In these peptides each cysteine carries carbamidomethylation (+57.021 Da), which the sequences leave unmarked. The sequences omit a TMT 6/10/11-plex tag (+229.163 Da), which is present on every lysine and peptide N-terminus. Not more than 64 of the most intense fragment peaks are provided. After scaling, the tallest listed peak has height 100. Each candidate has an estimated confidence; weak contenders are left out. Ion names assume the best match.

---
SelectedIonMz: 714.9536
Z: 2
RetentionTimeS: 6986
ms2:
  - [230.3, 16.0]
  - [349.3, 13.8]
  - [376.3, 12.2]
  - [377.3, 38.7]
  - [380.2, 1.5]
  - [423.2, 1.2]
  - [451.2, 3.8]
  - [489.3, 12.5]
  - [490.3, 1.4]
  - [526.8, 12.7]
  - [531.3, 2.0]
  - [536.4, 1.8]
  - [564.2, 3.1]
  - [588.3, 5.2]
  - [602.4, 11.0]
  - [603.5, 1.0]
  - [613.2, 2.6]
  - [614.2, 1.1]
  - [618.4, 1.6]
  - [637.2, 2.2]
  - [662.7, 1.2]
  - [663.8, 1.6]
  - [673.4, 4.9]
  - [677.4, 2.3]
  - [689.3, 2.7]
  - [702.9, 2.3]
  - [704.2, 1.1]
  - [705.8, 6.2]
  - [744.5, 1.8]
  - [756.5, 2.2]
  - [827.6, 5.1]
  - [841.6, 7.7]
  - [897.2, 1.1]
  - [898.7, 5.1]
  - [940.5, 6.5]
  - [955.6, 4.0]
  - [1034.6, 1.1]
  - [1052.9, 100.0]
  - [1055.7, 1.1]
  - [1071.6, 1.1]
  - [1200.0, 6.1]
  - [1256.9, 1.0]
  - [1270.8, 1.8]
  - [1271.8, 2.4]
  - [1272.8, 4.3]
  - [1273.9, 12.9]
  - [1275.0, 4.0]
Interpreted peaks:
  376.3 y1
  489.3 y2
  602.4 y3
  673.4 y4
  841.6 y6
  898.7 y7
  955.6 y8
  1052.9 y9
  526.8 y9 2+
  377.3 b1
  531.3 b3
  588.3 b4
  756.5 b6
  827.6 b7
  940.5 b8
  349.3 a1
  490.3 y2 isotope
  603.5 y3 isotope
Match: FPGGPAALLK (0.99)
PTMs: only the fixed ones; Formula: C63[13C]8H115N13[15N]2O15; Precursor error: +1.4 ppm; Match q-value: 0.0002; From protein: Ankyrin repeat protein (PAPYR_10338, A0ABQ8U654); Residues: 1862-1871; Organism: Paratrimastix pyriformis; Observed mass: 1427.893 Da; Residues the ladder does not order: P5-A6

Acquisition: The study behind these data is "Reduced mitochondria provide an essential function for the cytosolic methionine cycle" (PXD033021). Origin (species): Paratrimastix pyriformis. The enzyme used for digestion was trypsin. Mass spectrometer Orbitrap Fusion, fragmentation CID. Fragment m/z values are accurate only to about 0.5.